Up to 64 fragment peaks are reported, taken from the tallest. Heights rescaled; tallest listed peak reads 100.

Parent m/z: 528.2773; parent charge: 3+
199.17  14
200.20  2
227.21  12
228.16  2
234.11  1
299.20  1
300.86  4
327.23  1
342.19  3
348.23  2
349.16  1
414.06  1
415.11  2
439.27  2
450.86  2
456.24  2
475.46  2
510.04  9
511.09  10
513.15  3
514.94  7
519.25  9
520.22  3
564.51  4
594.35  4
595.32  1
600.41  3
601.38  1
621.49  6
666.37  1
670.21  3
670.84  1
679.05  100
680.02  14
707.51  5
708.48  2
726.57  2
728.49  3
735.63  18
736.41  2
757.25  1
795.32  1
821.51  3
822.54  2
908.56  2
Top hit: LLDNVQANDPAREK - very high, 99%
PTMs: none; Share of listed intensity explained: 61%; Taxon: Saccharomyces cerevisiae; Precursor neutral mass: 1581.810 Da; Stretches of unproven order: Q6-D9, P10-K14
Peak labels:
ion	m/z
a2	199.17
b2	227.21
b3	342.19
y9^2	514.94
y10^2	564.51
y5	600.41
y5+i	601.38
y11^2	621.49
y12^2	679.05
y13^2	735.63

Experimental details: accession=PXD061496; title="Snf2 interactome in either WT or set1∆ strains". Sample source (organism): Saccharomyces cerevisiae. The study asks whether the histone H3K4 methyltransferase complex SET1C/COMPASS interacts with and methylates the SWI/SNF remodeler subunit Snf2 in vivo. GFP-tagged Snf2 was affinity-purified with GFP nanobodies from wild-type and set1 deletion yeast strains (three biological replicates each, plus untagged controls), and co-purifying proteins and modifications were identified by LC-MS/MS. Experimental condition: material: Snf2-GFP affinity purification; extract: GFP nanobody pull-down, in-gel trypsin digest. Protein cleavage by trypsin. Run on Orbitrap Fusion. Fragment tolerance: 0.5 m/z.